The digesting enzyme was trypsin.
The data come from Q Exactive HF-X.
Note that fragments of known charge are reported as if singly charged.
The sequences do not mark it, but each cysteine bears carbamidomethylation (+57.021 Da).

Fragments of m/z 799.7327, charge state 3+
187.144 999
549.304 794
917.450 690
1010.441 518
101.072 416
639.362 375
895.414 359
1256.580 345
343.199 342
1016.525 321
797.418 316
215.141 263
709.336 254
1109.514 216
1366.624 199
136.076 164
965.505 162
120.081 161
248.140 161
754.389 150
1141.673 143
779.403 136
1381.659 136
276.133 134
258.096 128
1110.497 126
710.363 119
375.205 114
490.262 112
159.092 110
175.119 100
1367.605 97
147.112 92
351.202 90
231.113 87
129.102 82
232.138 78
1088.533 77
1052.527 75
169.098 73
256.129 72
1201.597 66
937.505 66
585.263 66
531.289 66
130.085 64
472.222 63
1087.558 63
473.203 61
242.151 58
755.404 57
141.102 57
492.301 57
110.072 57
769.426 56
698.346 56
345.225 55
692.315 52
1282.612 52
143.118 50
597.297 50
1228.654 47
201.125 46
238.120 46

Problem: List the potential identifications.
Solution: VPRDELSPASSGNAVYDFFIGR
Chance of being right: 99%

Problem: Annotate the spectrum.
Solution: 175.12 (y1), 232.14 (y2), 345.23 (y3), 492.30 (y4), 639.36 (y5), 754.39 (y6), 917.45 (y7), 1016.53 (y8), 1087.56 (y9), 1201.60 (y10), 597.30 (b5), 797.42 (b7), 965.51 (b9), 1052.53 (b10), 1381.66 (b14), 779.40 (b7-H2O), 769.43 (a7), 937.51 (a9), 238.12 (internal SPA-H2O), 256.13 (internal SPA), 698.35 (internal PRDELS), 120.08 (imm(F)), 136.08 (imm(Y))

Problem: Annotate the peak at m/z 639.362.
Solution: For m/z 639.362, the assignment is y5: the last 5 residues (FFIGR), charge 1+.

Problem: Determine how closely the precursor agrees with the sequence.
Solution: Against the calculated m/z of 799.7326, the error is +0.1 ppm.